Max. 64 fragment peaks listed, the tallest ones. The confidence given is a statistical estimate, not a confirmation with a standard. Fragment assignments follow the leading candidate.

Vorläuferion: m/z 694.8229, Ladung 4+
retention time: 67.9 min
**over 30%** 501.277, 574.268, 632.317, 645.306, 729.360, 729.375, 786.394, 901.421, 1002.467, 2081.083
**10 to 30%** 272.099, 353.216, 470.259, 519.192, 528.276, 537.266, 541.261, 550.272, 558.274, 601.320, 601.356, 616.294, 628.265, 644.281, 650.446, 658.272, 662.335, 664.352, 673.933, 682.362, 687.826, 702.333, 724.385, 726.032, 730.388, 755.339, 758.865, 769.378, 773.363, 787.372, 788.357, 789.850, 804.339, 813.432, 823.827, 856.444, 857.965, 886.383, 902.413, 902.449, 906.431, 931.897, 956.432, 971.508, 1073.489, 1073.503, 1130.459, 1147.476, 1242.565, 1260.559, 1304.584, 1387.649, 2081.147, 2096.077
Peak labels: y4 at 501.28; y5 +M at 632.32; y6 +P at 729.38; y7 +G at 786.39; y8 +D at 901.42; y9 +T at 1002.47; y10 +A at 1073.50; y10 2+ at 537.27; y12 +C(+57.02)A at 1304.58; y13 2+ +V at 702.33; y14 2+ +L at 758.87; b6 at 574.27; b7 +A at 645.31; b8 +Q at 773.36; b12 at 1147.48; b13 +I at 1260.56; y7-NH3 at 769.38; y12-NH3 2+ at 644.28; b7-NH3 at 628.27; b8-H2O at 755.34; b9-H2O at 886.38; b12-NH3 at 1130.46; b13-H2O at 1242.57
Assignment: NMVTGAAQMDGAILVC(+57.02)AATDGPMPQTR
Match probability: 90%
Other contenders: nothing close
Formula: C113H190N34O39S4
Precursor error: -6.7 ppm
Explained intensity: 49%
Bonds covered: 14 of 26
Protein: Elongation factor Tu (tuf, A0A3M7TJ53)
Position in protein: 91-117
Precursor neutral mass: 2775.262 Da

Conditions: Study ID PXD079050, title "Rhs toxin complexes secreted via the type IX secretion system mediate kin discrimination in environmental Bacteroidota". organism=Chryseobacterium nematophagum. Conditions of this sample: material: culture supernatant (secreted proteins); time: overnight culture; extract: TCA precipitation. enzyme=trypsin. Data acquired on timsTOF HT.